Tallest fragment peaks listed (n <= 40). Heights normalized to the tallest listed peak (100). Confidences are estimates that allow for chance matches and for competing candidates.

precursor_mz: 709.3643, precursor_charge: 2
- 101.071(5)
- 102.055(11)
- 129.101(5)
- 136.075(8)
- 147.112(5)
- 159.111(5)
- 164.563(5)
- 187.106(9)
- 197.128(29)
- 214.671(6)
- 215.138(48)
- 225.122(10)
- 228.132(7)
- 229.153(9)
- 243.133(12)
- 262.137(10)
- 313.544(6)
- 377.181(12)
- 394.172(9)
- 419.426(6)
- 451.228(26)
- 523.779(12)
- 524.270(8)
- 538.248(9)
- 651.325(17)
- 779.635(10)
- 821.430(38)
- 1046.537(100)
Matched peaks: y1 = 147.11; y2 = 262.14; y4 = 538.25; y5 = 651.33; y7 = 821.43; y9 = 1046.54; y9 2+ = 523.78; b2 = 243.13; y1-H2O = 129.10; b2-H2O = 225.12; a1 = 102.06; a2 = 215.14; Imm-Q = 101.07
Possible peptides:
1. ELEPQGILFEDK, probability 99%
Mods: none; Error: +0.3 ppm; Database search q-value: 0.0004; Protein: Vacuolar protein sorting 26 (GSPATT00010066001, A0CSM7); Position in protein: 87-98; Organism: Paramecium tetraurelia

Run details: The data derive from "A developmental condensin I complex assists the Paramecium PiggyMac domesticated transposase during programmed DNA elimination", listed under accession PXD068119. In terms of species, the sample is from Paramecium tetraurelia. The proteins had been digested by trypsin. Acquisition instrument: timsTOF Pro 2.